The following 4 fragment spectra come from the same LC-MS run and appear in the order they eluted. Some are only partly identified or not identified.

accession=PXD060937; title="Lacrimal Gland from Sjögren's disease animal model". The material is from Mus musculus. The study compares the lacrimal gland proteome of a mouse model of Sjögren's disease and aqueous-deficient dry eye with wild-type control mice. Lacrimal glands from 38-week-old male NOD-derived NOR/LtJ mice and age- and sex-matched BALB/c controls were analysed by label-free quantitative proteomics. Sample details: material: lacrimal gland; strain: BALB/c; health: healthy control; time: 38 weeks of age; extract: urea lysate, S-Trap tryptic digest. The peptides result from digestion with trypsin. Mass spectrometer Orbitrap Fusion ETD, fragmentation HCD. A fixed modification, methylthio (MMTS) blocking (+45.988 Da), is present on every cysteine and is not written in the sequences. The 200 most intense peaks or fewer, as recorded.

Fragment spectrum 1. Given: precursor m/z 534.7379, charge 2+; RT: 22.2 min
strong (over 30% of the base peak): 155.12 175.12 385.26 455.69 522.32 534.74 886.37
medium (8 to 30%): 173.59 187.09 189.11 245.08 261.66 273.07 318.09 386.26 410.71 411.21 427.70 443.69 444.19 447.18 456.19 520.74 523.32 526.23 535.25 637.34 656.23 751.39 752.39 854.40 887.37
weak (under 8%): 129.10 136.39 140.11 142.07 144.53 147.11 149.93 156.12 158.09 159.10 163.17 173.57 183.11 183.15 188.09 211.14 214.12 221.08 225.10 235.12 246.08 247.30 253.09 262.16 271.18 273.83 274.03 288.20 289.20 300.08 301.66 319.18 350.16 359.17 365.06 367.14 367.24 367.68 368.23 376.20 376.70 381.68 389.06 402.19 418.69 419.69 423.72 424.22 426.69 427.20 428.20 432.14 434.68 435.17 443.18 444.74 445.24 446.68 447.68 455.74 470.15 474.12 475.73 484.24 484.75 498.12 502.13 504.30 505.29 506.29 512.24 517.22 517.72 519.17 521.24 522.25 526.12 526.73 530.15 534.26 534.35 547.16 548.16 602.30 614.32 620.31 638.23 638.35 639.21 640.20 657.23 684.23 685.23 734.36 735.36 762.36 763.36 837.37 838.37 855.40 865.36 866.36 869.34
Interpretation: unidentified

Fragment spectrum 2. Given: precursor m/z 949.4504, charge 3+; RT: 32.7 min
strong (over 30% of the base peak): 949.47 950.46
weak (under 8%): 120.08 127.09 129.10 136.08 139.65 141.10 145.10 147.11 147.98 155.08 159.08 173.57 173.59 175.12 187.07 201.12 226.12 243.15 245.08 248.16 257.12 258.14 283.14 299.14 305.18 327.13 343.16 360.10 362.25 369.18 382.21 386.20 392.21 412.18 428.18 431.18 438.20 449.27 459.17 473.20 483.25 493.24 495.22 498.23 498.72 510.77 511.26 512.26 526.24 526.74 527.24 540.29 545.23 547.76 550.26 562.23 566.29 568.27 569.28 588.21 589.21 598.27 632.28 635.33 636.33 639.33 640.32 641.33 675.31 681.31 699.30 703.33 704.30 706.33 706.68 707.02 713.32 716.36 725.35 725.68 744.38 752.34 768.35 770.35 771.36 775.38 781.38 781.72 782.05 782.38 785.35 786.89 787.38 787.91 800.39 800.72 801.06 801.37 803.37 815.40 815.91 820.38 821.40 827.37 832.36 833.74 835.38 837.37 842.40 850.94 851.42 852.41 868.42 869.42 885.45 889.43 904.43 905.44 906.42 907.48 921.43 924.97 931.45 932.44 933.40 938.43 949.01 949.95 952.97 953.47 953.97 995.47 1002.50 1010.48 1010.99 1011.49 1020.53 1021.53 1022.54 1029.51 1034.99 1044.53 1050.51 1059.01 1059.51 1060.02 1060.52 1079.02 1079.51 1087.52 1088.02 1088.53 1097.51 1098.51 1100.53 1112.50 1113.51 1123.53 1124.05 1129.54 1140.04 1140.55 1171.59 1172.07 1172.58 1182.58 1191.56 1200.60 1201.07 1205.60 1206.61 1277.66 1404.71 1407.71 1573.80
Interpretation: unknown

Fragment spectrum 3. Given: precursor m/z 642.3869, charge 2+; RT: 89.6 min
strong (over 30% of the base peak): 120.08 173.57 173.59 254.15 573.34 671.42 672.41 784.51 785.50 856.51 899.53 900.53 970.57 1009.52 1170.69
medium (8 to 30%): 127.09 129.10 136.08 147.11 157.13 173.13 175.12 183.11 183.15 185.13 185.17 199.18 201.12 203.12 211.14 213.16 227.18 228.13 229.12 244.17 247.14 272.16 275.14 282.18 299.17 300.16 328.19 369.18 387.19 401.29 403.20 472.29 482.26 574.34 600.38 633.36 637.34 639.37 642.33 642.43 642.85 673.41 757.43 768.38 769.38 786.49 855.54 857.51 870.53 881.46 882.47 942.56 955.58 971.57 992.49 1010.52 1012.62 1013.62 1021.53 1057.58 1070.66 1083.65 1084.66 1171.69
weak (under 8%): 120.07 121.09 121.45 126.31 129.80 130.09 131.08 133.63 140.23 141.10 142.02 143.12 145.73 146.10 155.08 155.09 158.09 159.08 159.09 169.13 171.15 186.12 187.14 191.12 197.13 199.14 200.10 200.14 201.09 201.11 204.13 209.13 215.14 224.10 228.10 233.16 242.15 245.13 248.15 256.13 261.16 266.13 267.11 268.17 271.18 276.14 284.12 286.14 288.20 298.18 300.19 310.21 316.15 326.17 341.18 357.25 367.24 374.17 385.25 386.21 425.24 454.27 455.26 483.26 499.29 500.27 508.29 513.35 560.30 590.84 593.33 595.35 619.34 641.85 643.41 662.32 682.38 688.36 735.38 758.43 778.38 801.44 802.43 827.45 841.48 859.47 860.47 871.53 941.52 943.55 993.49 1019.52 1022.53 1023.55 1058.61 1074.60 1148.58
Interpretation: ISALNIVGDLLR
P(correct): 0.99
Lower-ranked matches: none found
Fragment matches:
y1-17	158.09
a2	173.13
y1	175.12
b2-18	183.11
b2	201.12
a3	244.17
b3-18	254.15
y2-17	271.18
b3	272.16
GDL internal	286.14
y2	288.20
ALN internal	299.17
b4-18	367.24
SALN internal	386.21
y3	401.29
b5-17	482.26
b5	499.29
y5	573.34
y5 13C	574.34
b6-17	595.35
y6	672.41
y6 13C	673.41
y7	785.50
y8	899.53
y8 13C	900.53
y9	1012.62
y9 13C	1013.62
y10	1083.65
y10 13C	1084.66
y11	1170.69
y11 13C	1171.69

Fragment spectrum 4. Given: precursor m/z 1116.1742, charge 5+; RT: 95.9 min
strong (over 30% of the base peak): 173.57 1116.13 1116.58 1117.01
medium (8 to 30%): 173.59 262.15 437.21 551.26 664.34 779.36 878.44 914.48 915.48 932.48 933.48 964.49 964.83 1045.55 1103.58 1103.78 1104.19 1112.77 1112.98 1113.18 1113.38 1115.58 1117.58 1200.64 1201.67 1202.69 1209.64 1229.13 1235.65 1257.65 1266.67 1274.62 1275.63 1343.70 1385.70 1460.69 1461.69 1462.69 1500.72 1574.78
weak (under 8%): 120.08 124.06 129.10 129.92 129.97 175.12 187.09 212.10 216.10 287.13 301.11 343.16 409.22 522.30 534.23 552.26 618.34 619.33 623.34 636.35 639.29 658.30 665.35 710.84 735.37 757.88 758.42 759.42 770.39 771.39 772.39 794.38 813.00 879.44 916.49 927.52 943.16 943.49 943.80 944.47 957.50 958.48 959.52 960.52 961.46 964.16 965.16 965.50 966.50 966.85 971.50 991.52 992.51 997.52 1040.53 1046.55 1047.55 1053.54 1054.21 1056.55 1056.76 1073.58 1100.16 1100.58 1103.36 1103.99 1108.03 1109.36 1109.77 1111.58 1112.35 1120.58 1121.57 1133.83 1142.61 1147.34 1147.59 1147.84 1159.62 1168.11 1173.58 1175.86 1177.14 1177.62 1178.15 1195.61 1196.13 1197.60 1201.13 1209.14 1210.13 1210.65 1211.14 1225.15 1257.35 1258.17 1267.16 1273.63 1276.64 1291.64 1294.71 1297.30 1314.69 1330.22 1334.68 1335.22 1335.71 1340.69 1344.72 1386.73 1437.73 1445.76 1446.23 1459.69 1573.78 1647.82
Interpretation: unassigned